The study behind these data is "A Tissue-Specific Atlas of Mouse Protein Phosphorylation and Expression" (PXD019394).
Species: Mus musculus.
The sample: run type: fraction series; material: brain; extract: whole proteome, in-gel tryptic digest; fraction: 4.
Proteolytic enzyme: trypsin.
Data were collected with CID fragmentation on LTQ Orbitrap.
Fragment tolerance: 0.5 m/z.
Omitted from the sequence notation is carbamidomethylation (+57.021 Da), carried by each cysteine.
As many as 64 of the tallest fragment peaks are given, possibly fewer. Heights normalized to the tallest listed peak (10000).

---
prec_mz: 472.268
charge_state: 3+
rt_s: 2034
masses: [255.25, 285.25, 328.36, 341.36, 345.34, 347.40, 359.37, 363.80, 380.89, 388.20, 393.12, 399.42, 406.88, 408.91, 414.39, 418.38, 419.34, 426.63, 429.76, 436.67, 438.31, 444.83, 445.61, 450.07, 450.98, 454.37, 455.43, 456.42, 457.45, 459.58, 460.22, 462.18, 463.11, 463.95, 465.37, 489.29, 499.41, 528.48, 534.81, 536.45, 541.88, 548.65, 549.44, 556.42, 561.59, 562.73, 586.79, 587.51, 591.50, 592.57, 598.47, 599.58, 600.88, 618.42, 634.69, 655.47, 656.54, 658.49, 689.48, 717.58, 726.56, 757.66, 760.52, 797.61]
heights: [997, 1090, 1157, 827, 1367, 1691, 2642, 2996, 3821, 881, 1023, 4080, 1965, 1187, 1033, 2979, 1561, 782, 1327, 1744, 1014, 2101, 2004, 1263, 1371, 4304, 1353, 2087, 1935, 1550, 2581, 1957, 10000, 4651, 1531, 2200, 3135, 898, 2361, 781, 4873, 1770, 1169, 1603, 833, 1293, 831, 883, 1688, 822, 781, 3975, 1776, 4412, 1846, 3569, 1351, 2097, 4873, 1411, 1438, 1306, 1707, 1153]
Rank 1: KVLSGAVAAEAAEAK
P(correct): 99%
Calculated monoisotopic mass: 1413.7827 Da; Backbone bonds with an ion: 9 of 14; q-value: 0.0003; Protein match: Spliceosome associated factor 3, U4/U6 recycling protein (Sart3, Q9JLI8); Species: Mus musculus; Measured neutral mass: 1413.782 Da; Order not fixed by the main ion series: K1-L3, S4-A6, A14-K15
Explained peaks:
- b7 2+, 328.36
- b3, 341.36
- y7 2+, 345.34
- y3, 347.40
- b8 2+, 363.80
- y8 2+, 380.89
- b9 2+, 399.42
- y4, 418.38
- y5, 489.29
- b11 2+, 499.41
- b12 2+, 534.81
- b6, 556.42
- b13 2+, 599.58
- y6, 618.42
- b7, 655.47
- b7 13C, 656.54
- y7, 689.48
- b8, 726.56
- y8, 760.52
- b9, 797.61